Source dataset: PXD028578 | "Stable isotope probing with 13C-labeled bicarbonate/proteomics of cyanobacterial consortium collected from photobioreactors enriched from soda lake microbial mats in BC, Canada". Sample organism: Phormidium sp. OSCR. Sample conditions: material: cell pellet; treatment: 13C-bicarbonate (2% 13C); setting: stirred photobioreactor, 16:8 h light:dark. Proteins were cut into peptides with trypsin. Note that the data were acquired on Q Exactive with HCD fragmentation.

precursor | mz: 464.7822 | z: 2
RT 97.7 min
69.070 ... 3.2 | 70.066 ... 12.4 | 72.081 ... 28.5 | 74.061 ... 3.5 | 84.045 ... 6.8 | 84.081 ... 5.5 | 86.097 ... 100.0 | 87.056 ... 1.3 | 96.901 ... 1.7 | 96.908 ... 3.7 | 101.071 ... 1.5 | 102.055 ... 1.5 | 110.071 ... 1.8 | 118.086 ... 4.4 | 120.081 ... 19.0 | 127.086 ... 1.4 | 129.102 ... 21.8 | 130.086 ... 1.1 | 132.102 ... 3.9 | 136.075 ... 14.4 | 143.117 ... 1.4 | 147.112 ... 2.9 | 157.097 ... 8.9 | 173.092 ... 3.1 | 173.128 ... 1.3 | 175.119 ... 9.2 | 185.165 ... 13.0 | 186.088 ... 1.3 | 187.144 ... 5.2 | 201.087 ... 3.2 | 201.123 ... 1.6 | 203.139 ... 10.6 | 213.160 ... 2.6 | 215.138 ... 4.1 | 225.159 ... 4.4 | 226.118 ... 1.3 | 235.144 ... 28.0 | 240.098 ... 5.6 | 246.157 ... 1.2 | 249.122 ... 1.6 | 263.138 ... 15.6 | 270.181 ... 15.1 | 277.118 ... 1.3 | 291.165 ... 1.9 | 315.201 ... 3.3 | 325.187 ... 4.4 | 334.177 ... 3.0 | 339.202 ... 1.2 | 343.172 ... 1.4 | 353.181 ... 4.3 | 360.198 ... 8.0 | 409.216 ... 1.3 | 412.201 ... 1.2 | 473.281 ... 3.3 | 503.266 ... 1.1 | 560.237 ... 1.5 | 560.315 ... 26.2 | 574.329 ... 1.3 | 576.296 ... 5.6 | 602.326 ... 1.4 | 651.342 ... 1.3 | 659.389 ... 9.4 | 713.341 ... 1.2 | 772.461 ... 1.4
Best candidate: GVLVSIGQR
Assignment confidence: 0.99
Mods: none | Chemical formula: C40H73N13O12 | Error: -0.3 ppm | Matched intensity: 56% | Precursor neutral mass: 927.550 Da | Order taken from the database: G1-V2, G7-Q8
Peak assignments: 175.119 is y_1; 360.198 is y_3; 473.281 is y_4; 560.315 is y_5; 659.389 is y_6; 772.461 is y_7; 157.097 is b_2; 270.181 is b_3; 343.172 is y_3-NH3; 129.102 is a_2; 173.128 is int. SI-CO; 185.165 is int. VL-CO; 186.088 is int. GQ; 201.123 is int. SI; 213.160 is int. VL; 72.081 is V immonium; 84.045 is Q-NH3 immonium; 86.097 is L/I immonium; 101.071 is Q immonium